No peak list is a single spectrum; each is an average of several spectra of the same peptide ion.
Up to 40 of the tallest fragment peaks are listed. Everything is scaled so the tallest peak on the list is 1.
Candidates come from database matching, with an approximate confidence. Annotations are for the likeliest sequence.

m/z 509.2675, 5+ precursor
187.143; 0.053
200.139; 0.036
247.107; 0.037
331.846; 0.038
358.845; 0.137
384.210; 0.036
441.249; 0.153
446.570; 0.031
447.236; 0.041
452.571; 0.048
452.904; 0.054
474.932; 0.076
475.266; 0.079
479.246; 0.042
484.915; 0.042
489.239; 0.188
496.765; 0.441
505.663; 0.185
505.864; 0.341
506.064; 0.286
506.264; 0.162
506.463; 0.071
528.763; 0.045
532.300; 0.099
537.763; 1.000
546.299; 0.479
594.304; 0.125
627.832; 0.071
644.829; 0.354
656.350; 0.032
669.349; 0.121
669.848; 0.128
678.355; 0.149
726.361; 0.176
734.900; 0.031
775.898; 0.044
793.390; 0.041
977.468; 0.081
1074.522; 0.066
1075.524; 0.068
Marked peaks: y9 2+ at 537.763; b10 2+ at 546.299; b9 2+ at 496.765; y11 2+ at 644.829; precursor-NH3 5+ at 505.864; precursor-NH3 5+ M+1 at 506.064; y8 2+ at 489.239; precursor-H2O 5+ at 505.663; y12 2+ at 726.361; precursor-NH3 5+ M+2 at 506.264; b12 2+ at 678.355; y9 3+ at 358.845; b12-H2O 2+ M+1 at 669.848; y10 2+ at 594.304; b12-H2O 2+ at 669.349; y8 at 977.468; b11 2+ at 627.832; precursor-NH3 5+ M+3 at 506.463; y9 M+1 at 1075.524; y9 at 1074.522; b12 3+ M+1 at 452.904; b12 3+ at 452.571; y9-H2O 2+ at 528.763; y13 2+ at 775.898; y6 at 793.390; b2 at 200.139; b7 2+ at 384.210; b13 2+ at 734.900
Rank 1: AKGQPREPQVYTLPPSREEMTK - very likely, 90%
Calculated mass: 2541.3010 Da
Intensity explained: 87%
Backbone bonds with an ion: 9 of 21
Stretches of unproven order: A1-K2, G3-E7, P8-Q9, P15-S16, R17-K22

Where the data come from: Fragmentation | HCD.